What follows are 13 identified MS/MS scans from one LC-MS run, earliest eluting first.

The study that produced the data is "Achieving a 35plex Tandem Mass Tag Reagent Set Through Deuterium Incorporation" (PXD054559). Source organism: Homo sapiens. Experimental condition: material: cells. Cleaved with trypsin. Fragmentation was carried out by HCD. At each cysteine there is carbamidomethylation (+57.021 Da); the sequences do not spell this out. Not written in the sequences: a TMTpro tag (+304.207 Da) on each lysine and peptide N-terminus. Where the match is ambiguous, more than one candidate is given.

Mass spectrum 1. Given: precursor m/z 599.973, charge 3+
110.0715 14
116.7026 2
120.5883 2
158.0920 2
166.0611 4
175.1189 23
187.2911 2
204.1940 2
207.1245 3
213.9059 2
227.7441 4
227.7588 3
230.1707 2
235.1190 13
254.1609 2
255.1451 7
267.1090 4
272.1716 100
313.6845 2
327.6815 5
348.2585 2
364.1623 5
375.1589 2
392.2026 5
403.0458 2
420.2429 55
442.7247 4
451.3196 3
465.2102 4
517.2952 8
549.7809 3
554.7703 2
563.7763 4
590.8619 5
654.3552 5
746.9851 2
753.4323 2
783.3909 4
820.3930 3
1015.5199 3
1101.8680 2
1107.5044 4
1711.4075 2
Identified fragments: Imm-H at 110.0715 | y1-NH3 at 158.0920 | y1 at 175.1189 | int. PH-CO at 207.1245 | int. PH at 235.1190 | y2-H2O at 254.1609 | y2-NH3 at 255.1451 | int. HE at 267.1090 | y2 at 272.1716 | b3(2+) at 327.6815 | int. PHE at 364.1623 | b4(2+) at 392.2026 | b1 at 420.2429 | b5(2+) at 442.7247 | int. PHET at 465.2102 | b2 at 517.2952 | b7-H2O(2+) at 554.7703 | b7(2+) at 563.7763 | b3 at 654.3552 | b4 at 783.3909 | y9 at 1015.5199
Shortlist:
* DPHETQNLATDPR [99%]
Modified residues: only the fixed ones
Molecular formula: C69[13C]7H121N21[15N]2O27
Monoisotopic mass: 1796.8978 Da
Intensity explained: 82%
From protein: N-sulphoglucosamine sulphohydrolase (SGSH, P51688)
Species: Homo sapiens

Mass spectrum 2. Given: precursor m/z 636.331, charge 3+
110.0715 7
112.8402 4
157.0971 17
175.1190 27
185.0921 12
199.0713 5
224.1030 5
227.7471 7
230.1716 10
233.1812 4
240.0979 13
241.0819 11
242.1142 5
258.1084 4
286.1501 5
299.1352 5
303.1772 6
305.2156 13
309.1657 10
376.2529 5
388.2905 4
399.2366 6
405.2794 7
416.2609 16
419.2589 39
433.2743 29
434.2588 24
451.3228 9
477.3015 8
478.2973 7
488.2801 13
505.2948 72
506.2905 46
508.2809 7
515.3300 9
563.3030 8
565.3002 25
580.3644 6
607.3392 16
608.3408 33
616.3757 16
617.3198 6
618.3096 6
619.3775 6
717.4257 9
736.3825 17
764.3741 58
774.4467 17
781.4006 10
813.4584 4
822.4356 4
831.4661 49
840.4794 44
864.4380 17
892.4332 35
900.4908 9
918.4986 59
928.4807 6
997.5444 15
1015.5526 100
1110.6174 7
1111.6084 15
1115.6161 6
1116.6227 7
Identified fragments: int. PS-CO at 157.0971 | y1 at 175.1190 | int. PS at 185.0921 | int. PSG-H2O at 224.1030 | int. EQ-H2O at 240.0979 | int. PSG at 242.1142 | int. EQ at 258.1084 | y2-NH3 at 286.1501 | int. PSGG at 299.1352 | y2 at 303.1772 | cleaved tag at 305.2156 | y3-NH3 at 399.2366 | y3 at 416.2609 | b1 at 419.2589 | a2 at 478.2973 | b2-H2O at 488.2801 | b2 at 506.2905 | y10(2+) at 508.2809 | y4 at 515.3300 | y11-H2O(2+) at 563.3030 | a3 at 607.3392 | y5 at 616.3757 | b3-H2O at 617.3198 | b3-NH3 at 618.3096 | y6 at 717.4257 | a4 at 736.3825 | b4 at 764.3741 | y7 at 774.4467 | y8-H2O at 813.4584 | y8 at 831.4661 | a5 at 864.4380 | b5 at 892.4332 | y9-H2O at 900.4908 | y9 at 918.4986 | y10-H2O at 997.5444 | y10 at 1015.5526
Shortlist:
* NSEEQPSGGTTVLQR [99%]
Modified residues: only the fixed ones
Molecular formula: C72[13C]7H132N22[15N]2O30
Monoisotopic mass: 1905.9717 Da
Intensity explained: 64%
From protein: Angiomotin (AMOT, Q4VCS5)
Species: Homo sapiens

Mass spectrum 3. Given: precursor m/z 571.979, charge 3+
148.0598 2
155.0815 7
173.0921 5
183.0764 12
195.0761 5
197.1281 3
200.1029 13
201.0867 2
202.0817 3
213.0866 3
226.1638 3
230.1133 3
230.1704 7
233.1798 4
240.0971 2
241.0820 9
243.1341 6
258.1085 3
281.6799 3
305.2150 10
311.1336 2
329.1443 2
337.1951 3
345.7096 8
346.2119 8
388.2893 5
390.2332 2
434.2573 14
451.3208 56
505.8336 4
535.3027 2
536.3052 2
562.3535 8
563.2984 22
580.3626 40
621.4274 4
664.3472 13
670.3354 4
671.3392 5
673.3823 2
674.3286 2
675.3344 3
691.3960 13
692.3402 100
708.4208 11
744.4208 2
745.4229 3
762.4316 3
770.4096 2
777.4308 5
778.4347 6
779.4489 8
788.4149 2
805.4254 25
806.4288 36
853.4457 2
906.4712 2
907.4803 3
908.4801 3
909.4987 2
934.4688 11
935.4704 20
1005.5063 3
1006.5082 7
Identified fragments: int. EA-CO at 173.0921 | int. EA-H2O at 183.0764 | int. AQ at 200.1029 | int. EA at 201.0867 | y1(2+) at 226.1638 | int. QE-CO at 230.1133 | int. QE-H2O at 240.0971 | int. EI at 243.1341 | int. QE at 258.1085 | y2-H2O(2+) at 281.6799 | cleaved tag at 305.2150 | int. EAQ-H2O at 311.1336 | int. EAQ at 329.1443 | y3-H2O(2+) at 345.7096 | y3-H2O(2+)+i at 346.2119 | y4(2+) at 390.2332 | b1 at 434.2573 | y1 at 451.3208 | a2 at 535.3027 | a2+i at 536.3052 | y2-H2O at 562.3535 | b2 at 563.2984 | y2 at 580.3626 | a3 at 664.3472 | b3-H2O at 674.3286 | b3-H2O+i at 675.3344 | y3-NH3 at 691.3960 | b3 at 692.3402 | y3 at 708.4208 | y4-NH3 at 762.4316 | a4 at 777.4308 | a4+i at 778.4347 | b4 at 805.4254 | b4+i at 806.4288 | a5 at 906.4712 | a5+i at 907.4803 | a5+2i at 908.4801 | b5 at 934.4688 | b5+i at 935.4704 | b6 at 1005.5063 | b6+i at 1006.5082
Shortlist:
* EEEIEAQEK selected as M+1 [90%]
* TERDESSGPK [5%]
The evidence is split between these peptides.
Modified residues: only the fixed ones
Molecular formula: C61[13C]14H123N13[15N]4O27
Monoisotopic mass: 1711.9125 Da
Intensity explained: 85%

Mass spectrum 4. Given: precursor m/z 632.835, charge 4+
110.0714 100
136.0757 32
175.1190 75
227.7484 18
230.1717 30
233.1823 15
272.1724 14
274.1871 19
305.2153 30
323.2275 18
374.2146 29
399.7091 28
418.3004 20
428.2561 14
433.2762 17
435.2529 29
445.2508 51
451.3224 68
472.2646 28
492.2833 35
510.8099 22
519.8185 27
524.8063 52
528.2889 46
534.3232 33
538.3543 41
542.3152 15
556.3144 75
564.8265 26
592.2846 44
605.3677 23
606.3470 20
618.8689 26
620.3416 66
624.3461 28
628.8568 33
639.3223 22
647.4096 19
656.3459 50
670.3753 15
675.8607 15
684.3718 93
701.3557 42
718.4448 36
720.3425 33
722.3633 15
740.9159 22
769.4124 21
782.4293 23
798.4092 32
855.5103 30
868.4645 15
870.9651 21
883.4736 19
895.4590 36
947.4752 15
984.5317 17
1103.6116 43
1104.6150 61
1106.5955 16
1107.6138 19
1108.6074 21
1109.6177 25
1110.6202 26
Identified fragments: Imm-H at 110.0714 | y1 at 175.1190 | cleaved tag at 305.2153 | y3 at 374.2146 | b5(2+) at 428.2561 | b1 at 433.2762 | y4 at 445.2508 | b6(2+) at 492.2833 | y5-CH4SO at 528.2889 | b2 at 534.3232 | b7(2+) at 556.3144 | y5 at 592.2846 | b8(2+) at 620.3416 | b3 at 647.4096 | y6-CH4SO at 656.3459 | b9-NH3(2+) at 675.8607 | b9(2+) at 684.3718 | b4 at 718.4448 | y6 at 720.3425 | b10(2+) at 740.9159 | b11-H2O(2+) at 782.4293 | b5 at 855.5103 | y8-CH4SO at 883.4736 | y8 at 947.4752
Shortlist:
* QTIAHQQQQLTNLQM(+15.99)AAQR [90%]
Modified residues: oxidation on M15
Molecular formula: C99[13C]7H179N33[15N]2O34S
Monoisotopic mass: 2527.3250 Da
Intensity explained: 47%
From protein: Isoform 2 of Poly(U)-binding-splicing factor PUF60 (PUF60, Q9UHX1-2)
Species: Homo sapiens

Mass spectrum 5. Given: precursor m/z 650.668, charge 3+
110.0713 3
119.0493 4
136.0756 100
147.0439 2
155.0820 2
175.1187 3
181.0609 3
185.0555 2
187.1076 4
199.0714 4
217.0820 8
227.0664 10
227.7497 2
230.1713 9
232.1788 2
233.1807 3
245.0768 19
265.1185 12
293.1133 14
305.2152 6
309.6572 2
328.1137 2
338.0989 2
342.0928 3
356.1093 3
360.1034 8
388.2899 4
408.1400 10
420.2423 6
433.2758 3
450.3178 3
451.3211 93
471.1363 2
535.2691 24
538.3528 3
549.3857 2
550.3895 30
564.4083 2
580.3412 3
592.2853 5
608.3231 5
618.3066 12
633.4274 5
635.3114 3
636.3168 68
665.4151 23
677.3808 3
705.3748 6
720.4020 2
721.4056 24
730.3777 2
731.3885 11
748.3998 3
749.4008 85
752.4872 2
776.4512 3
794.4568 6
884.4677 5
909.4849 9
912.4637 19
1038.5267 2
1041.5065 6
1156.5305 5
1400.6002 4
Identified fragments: Imm-Y at 136.0756 | int. DT-H2O at 199.0714 | int. DT at 217.0820 | int. ED-H2O at 227.0664 | int. ED at 245.0768 | int. YE-CO at 265.1185 | int. YE at 293.1133 | cleaved tag at 305.2152 | int. DED-H2O at 342.0928 | int. DED at 360.1034 | int. YED at 408.1400 | b1 at 420.2423 | y1 at 451.3211 | b2 at 535.2691 | y2 at 550.3895 | a3 at 608.3231 | b3-H2O at 618.3066 | b3 at 636.3168 | y3 at 665.4151 | a4 at 721.4056 | b4-H2O at 731.3885 | b4 at 749.4008 | y4-H2O at 776.4512 | y4 at 794.4568 | a5 at 884.4677 | y5 at 909.4849 | b5 at 912.4637 | y6 at 1038.5267 | b6 at 1041.5065 | b7 at 1156.5305 | b9 at 1400.6002
Shortlist:
* DDTIYEDEDVK [99%]
Modified residues: only the fixed ones
Molecular formula: C72[13C]14H134N14[15N]4O32
Monoisotopic mass: 1948.9763 Da
Intensity explained: 87%
From protein: Cytochrome b-c1 complex subunit 7 (UQCRB, P14927)
Species: Homo sapiens

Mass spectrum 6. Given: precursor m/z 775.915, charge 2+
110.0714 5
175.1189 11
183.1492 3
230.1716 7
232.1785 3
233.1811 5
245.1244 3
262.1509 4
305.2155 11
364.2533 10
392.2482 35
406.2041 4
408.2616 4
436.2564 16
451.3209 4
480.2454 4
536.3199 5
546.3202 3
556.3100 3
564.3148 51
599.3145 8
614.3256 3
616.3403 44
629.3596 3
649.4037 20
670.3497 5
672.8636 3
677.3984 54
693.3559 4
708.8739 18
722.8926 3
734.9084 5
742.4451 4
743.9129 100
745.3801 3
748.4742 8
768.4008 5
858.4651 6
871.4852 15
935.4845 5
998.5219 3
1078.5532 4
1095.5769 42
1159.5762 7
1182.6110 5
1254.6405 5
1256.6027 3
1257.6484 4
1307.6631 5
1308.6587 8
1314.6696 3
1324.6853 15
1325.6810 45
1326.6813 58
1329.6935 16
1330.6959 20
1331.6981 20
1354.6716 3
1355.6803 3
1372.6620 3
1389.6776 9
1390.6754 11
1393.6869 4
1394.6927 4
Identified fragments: y1 at 175.1189 | y2-NH3 at 245.1244 | y2 at 262.1509 | cleaved tag at 305.2155 | a1 at 364.2533 | b1 at 392.2482 | y4 at 406.2041 | b3 at 546.3202 | y6-NH3 at 599.3145 | y6 at 616.3403 | b4-CH4SO at 629.3596 | b4 at 693.3559 | b5-CH4SO at 742.4451 | precursor-CH4SO(2+) at 743.9129 | y7 at 745.3801 | y8 at 858.4651 | b6-CH4SO at 871.4852 | b6 at 935.4845 | y10-CH4SO at 998.5219 | y11-CH4SO at 1095.5769 | y11 at 1159.5762
Shortlist:
* SPGM(+15.99)LEPLGSSR [99%]
Modified residues: oxidation on M4
Molecular formula: C59[13C]7H112N16[15N]2O22S
Monoisotopic mass: 1549.8095 Da
Intensity explained: 40%
From protein: Serine/arginine repetitive matrix protein 2 (SRRM2, Q9UQ35)
Species: Homo sapiens

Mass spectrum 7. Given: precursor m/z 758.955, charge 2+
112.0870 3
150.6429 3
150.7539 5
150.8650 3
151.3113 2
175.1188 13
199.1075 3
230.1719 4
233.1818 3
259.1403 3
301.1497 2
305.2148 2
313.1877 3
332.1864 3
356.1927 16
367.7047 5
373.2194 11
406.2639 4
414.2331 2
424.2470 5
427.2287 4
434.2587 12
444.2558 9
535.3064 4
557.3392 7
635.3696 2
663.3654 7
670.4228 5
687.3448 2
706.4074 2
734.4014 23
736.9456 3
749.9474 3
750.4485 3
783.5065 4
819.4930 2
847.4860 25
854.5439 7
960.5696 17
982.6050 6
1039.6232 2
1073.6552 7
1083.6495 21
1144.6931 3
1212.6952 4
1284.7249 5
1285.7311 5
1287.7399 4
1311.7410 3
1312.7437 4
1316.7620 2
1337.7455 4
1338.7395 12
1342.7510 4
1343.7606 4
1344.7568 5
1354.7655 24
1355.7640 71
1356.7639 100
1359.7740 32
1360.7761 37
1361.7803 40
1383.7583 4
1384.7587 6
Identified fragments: Imm-R-NH3 at 112.0870 | y1 at 175.1188 | y2-NH3 at 259.1403 | int. TQA at 301.1497 | cleaved tag at 305.2148 | int. QAL at 313.1877 | y3-NH3 at 356.1927 | y3 at 373.2194 | a1 at 406.2639 | int. TQAL at 414.2331 | y4-NH3 at 427.2287 | b1 at 434.2587 | y4 at 444.2558 | b2 at 535.3064 | y5 at 557.3392 | a3 at 635.3696 | b3 at 663.3654 | y6 at 670.4228 | a4 at 706.4074 | b4 at 734.4014 | precursor-H2O(2+) at 749.9474 | precursor-NH3(2+) at 750.4485 | y7 at 783.5065 | a5 at 819.4930 | b5 at 847.4860 | y8 at 854.5439 | b6 at 960.5696 | y9 at 982.6050 | b7 at 1073.6552 | y10 at 1083.6495 | b8 at 1144.6931
Shortlist:
* ETQALILAPTR [99%]
Modified residues: only the fixed ones
Molecular formula: C61[13C]7H118N16[15N]2O20
Monoisotopic mass: 1515.8945 Da
Intensity explained: 36%
From protein: Eukaryotic initiation factor 4A-III (EIF4A3, P38919)
Species: Homo sapiens

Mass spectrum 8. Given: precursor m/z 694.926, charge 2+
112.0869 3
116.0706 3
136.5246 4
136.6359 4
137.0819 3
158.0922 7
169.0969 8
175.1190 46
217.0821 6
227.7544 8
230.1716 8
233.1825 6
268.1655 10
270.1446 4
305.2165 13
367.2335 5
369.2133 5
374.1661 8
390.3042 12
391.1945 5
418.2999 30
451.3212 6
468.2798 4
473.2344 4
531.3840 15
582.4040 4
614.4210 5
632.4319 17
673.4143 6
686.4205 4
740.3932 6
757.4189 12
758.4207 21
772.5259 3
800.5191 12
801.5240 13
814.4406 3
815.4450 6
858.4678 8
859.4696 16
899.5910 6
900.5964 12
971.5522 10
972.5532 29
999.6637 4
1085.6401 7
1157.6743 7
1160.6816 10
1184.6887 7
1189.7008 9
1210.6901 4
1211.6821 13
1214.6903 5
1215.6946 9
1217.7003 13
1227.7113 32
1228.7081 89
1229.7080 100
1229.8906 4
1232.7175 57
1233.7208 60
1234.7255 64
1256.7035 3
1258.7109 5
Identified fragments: Imm-R-NH3 at 112.0869 | y1-NH3 at 158.0922 | y1 at 175.1190 | int. PAV at 268.1655 | int. TPA at 270.1446 | cleaved tag at 305.2165 | int. PAVV at 367.2335 | int. TPAV at 369.2133 | y3-NH3 at 374.1661 | a1 at 390.3042 | y3 at 391.1945 | b1 at 418.2999 | y4-NH3 at 473.2344 | b2 at 531.3840 | b3-H2O at 614.4210 | b3 at 632.4319 | y7-NH3 at 740.3932 | y7 at 757.4189 | a5 at 772.5259 | b5 at 800.5191 | y8 at 858.4678 | b6 at 899.5910 | y9 at 971.5522
Shortlist:
* LITPAVVSER [99%]
Modified residues: only the fixed ones
Molecular formula: C56[13C]7H110N14[15N]2O18
Monoisotopic mass: 1387.8360 Da
Intensity explained: 26%
From protein: Small ribosomal subunit protein eS25 (RPS25, P62851)
Species: Homo sapiens

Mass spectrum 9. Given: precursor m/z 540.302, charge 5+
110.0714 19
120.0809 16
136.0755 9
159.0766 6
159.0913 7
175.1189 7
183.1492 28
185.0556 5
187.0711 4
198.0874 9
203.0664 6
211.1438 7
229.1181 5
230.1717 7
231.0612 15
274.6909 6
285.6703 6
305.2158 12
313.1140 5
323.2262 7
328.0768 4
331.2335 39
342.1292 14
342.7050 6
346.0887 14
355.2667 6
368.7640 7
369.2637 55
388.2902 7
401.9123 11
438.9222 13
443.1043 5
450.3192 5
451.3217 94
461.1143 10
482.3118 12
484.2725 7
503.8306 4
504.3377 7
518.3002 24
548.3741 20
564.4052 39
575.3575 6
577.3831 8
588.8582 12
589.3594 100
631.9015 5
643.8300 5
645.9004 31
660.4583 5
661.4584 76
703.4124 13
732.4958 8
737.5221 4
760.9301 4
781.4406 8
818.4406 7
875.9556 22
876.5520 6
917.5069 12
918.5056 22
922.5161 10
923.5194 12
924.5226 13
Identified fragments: int. SA at 159.0766 | int. PL-CO at 183.1492 | int. DA at 187.0711 | int. DD-CO at 203.0664 | int. PL at 211.1438 | int. LD at 229.1181 | int. DD at 231.0612 | cleaved tag at 305.2158 | y3(2+) at 331.2335 | int. PED at 342.1292 | int. DDD at 346.0887 | b1(2+) at 369.2637 | y1 at 451.3217 | int. DDDD at 461.1143 | b3(2+) at 482.3118 | y2 at 564.4052 | b5(2+) at 589.3594 | b6(2+) at 645.9004 | y3 at 661.4584 | b7(2+) at 703.4124 | y4 at 732.4958 | b1 at 737.5221 | b8(2+) at 760.9301 | b9(2+) at 818.4406 | b10(2+) at 875.9556 | y6 at 876.5520
Shortlist:
* KPEDVLDDDDAGSAPLK [99%]
Modified residues: only the fixed ones
Molecular formula: C99[13C]21H196N22[15N]6O40
Monoisotopic mass: 2696.4690 Da
Intensity explained: 65%
From protein: Basigin (BSG, P35613)
Species: Homo sapiens

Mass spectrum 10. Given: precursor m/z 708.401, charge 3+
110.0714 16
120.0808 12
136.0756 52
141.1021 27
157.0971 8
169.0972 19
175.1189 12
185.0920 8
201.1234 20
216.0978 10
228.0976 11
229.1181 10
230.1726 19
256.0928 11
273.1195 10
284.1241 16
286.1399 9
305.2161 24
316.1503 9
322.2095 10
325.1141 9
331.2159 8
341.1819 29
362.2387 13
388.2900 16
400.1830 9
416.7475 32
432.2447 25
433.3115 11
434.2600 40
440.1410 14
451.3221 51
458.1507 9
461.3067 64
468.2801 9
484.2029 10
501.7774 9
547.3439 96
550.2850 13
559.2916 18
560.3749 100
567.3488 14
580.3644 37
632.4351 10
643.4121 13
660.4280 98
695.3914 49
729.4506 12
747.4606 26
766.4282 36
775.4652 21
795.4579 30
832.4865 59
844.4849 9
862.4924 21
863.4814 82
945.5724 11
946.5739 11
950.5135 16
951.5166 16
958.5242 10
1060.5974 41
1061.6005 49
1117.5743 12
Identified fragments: int. TNG at 273.1195 | int. PAD at 284.1241 | int. GLD at 286.1399 | cleaved tag at 305.2161 | int. DLS at 316.1503 | b1 at 362.2387 | int. NGLD at 400.1830 | y5(2+) at 432.2447 | a2 at 433.3115 | y1 at 451.3221 | b2 at 461.3067 | b3 at 560.3749 | y2 at 580.3644 | b4-H2O at 643.4121 | y3 at 695.3914 | y4 at 766.4282 | b5 at 775.4652 | b6 at 832.4865 | y5 at 863.4814 | b7 at 945.5724 | b7+i at 946.5739 | y6 at 950.5135 | y6+i at 951.5166 | b8 at 1060.5974 | b8+i at 1061.6005
Shortlist:
* GVVTNGLDLSPADEK [99%]
Modified residues: only the fixed ones
Molecular formula: C80[13C]14H157N19[15N]4O31
Monoisotopic mass: 2122.1767 Da
Intensity explained: 49%
From protein: Neurofilament medium polypeptide (NEFM, P07197)
Species: Homo sapiens

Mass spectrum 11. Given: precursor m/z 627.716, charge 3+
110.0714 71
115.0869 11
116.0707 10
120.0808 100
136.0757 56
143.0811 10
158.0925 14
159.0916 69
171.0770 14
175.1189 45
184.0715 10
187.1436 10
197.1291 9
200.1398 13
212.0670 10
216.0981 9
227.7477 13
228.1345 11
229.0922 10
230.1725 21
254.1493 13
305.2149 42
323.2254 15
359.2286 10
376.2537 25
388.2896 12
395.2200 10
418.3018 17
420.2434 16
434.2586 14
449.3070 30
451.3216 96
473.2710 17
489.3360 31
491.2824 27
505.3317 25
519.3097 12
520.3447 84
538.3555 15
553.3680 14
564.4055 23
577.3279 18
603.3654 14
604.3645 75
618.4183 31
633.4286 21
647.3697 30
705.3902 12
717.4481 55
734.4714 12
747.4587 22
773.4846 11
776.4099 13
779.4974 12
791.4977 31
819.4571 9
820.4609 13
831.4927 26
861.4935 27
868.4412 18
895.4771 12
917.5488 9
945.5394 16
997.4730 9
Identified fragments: cleaved tag at 305.2149 | b1 at 376.2537 | y1 at 451.3216 | b2-H2O at 473.2710 | b2 at 491.2824 | b3 at 604.3645 | b4 at 717.4481 | b5 at 831.4927 | b6 at 945.5394
Shortlist:
* ADLINNLGTITK [85%]
Modified residues: only the fixed ones
Molecular formula: C71[13C]14H147N17[15N]4O25
Monoisotopic mass: 1880.1228 Da
Intensity explained: 24%
From protein: Putative heat shock protein HSP 90-alpha A4 (HSP90AA4P, Q58FG1)
Species: Homo sapiens

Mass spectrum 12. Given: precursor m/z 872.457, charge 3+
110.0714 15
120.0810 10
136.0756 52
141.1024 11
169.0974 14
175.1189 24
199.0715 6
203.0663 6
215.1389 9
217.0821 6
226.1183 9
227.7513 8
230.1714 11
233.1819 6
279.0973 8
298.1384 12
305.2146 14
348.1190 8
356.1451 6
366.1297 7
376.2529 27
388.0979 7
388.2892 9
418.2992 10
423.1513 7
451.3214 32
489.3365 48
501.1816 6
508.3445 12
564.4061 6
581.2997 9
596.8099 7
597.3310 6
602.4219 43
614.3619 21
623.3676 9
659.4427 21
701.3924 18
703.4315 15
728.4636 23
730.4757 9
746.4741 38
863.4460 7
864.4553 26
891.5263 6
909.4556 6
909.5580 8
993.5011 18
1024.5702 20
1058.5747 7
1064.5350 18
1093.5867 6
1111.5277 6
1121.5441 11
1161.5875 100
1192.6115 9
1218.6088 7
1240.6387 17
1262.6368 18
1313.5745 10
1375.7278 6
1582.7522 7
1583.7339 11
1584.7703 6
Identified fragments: Imm-Y at 136.0756 | int. PA-CO at 141.1024 | int. PA at 169.0974 | y1 at 175.1189 | int. SE-H2O at 199.0715 | int. DS at 203.0663 | int. LT at 215.1389 | int. SE at 217.0821 | int. PQ at 226.1183 | int. YD at 279.0973 | int. PAE at 298.1384 | cleaved tag at 305.2146 | int. SYD-H2O at 348.1190 | int. SYD at 366.1297 | b1 at 376.2529 | int. GSYD at 423.1513 | b2 at 489.3365 | y10(2+) at 581.2997 | y5-NH3 at 597.3310 | b3 at 602.4219 | y5 at 614.3619 | b4 at 659.4427 | y6 at 701.3924 | b5-H2O at 728.4636 | b5 at 746.4741 | y7 at 864.4553 | b6-H2O at 891.5263 | y8 at 993.5011 | b7 at 1024.5702 | y9 at 1064.5350 | b8-H2O at 1093.5867 | y10 at 1161.5875 | b9 at 1240.6387 | y11 at 1262.6368 | y12 at 1375.7278
Shortlist:
* AILGSYDSELTPAEYSPQLTR [99%]
Modified residues: only the fixed ones
Molecular formula: C110[13C]7H184N26[15N]2O39
Monoisotopic mass: 2614.3451 Da
Intensity explained: 71%
From protein: Mitotic spindle assembly checkpoint protein MAD1 (MAD1L1, Q9Y6D9)
Species: Homo sapiens

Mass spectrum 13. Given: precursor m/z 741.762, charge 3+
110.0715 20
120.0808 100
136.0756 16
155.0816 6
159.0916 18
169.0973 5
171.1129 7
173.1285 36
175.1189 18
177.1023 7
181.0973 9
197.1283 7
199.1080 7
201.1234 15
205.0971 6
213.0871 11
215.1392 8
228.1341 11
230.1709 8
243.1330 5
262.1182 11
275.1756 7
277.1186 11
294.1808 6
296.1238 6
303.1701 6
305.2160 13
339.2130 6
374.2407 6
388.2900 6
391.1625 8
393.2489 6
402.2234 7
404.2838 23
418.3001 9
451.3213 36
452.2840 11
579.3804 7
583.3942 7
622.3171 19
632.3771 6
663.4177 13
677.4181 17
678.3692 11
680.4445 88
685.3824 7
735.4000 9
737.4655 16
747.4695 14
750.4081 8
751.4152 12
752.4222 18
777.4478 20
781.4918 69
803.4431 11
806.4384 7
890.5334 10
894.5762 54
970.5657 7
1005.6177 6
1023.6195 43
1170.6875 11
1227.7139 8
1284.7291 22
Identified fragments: Imm-F at 120.0808 | cleaved tag at 305.2160 | y4(2+) at 374.2407 | y1 at 451.3213 | b1 at 452.2840 | y2 at 579.3804 | y4 at 747.4695 | b4 at 777.4478 | b5 at 890.5334
Shortlist:
* FPEVIINFPDPAQK [85%]
Modified residues: only the fixed ones
Molecular formula: C93[13C]14H165N19[15N]4O27
Monoisotopic mass: 2222.2596 Da
Intensity explained: 21%
From protein: Vigilin (HDLBP, Q00341)
Species: Homo sapiens